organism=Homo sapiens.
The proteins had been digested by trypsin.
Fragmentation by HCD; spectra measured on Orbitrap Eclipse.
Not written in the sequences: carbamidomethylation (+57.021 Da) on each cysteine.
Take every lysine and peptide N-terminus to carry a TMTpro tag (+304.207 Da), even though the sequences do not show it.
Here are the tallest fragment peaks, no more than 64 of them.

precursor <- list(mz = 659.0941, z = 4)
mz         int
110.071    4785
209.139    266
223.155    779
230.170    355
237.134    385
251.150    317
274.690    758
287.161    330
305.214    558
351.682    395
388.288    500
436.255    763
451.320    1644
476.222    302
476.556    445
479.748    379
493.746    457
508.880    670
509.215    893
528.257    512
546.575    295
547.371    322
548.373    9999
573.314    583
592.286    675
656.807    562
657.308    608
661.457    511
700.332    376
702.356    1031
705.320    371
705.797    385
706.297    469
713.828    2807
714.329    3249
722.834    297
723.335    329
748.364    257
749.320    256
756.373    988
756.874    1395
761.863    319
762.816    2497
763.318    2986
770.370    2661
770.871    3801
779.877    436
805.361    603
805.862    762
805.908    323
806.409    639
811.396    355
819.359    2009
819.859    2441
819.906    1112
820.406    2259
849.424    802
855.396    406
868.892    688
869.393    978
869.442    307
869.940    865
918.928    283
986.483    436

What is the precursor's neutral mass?
Multiplying (m/z − 1.00728) by 4 gives a neutral mass of 2632.347 Da.

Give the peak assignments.
451.320 = y1 +K, 548.373 = y2 +P, 274.690 = y2^2, 661.457 = y3 +I, 436.255 = b1 +M, 573.314 = b2 +H, 287.161 = b2^2, 702.356 = b3 +E, 351.682 = b3^2, 849.424 = b4 +F, 986.483 = b5 +H, 493.746 = b5^2, 705.797 = b8^2 +S[Phospho]QE, 762.816 = b9^2 +N, 508.880 = b9^3, 819.359 = b10^2 +L, 546.575 = b10^3, 868.892 = b11^2 +V, 528.257 = b6-H3PO4^2, 592.286 = b7-H3PO4^2, 656.807 = b8-H3PO4^2, 713.828 = b9-H3PO4^2, 770.370 = b10-H3PO4^2, 819.906 = b11-H3PO4^2, 869.442 = b12-H3PO4^2, 209.139 = internal-VH-CO, 223.155 = internal-HI-CO, 237.134 = internal-VH, 251.150 = internal-HI, 110.071 = Imm-H, 305.214 = tag ion, 509.215 = b9^3+i, 657.308 = b8-H3PO4^2+i, 706.297 = b8^2+i, 714.329 = b9-H3PO4^2+i, 763.318 = b9^2+i, 770.871 = b10-H3PO4^2+i, 819.859 = b10^2+i, 869.393 = b11^2+i

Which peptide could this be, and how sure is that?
{"MHEFHS[Phospho]QENLVVHIPK": 0.99}